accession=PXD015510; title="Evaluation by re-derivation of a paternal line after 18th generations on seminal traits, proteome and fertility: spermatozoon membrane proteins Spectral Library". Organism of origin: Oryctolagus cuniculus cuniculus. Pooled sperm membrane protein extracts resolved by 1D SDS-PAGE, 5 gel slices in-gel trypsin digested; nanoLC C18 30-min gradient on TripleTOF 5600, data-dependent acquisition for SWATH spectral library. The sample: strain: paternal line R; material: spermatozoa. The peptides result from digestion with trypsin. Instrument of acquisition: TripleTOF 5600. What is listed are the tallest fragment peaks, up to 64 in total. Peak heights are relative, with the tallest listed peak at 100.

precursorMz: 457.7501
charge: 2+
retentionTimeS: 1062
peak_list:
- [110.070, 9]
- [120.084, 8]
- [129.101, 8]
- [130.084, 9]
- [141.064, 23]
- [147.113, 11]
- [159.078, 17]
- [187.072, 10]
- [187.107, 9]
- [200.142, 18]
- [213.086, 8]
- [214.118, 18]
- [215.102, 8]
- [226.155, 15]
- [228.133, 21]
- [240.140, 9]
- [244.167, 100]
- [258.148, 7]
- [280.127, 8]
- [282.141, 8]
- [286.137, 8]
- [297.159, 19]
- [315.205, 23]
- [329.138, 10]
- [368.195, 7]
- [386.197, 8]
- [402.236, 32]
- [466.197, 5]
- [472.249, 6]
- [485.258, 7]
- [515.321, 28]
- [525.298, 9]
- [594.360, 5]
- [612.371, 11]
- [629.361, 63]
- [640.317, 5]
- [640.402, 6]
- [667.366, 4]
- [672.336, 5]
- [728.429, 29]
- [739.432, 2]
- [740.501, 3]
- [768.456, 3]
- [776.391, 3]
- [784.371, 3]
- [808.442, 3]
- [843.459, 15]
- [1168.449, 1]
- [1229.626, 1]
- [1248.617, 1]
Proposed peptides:
1) ADVNISAPK | 99%
Modifications: none
Formula: C39H67N11O14
Mass error: -1.4 ppm
Intensity explained: 65%
Bond coverage: 8 of 8
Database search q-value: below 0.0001
Observed mass: 913.486 Da
Residues whose order the peaks leave open: none
Assignments:
130.084,y_1-NH3
147.113,y_1
159.078,a_2
187.072,b_2
187.107,internal-DV-CO
214.118,internal-VN
215.102,internal-DV
226.155,y_2-H2O
228.133,internal-NI
244.167,y_2
258.148,a_3
286.137,b_3
315.205,y_3
402.236,y_4
515.321,y_5
629.361,y_6
728.429,y_7
843.459,y_8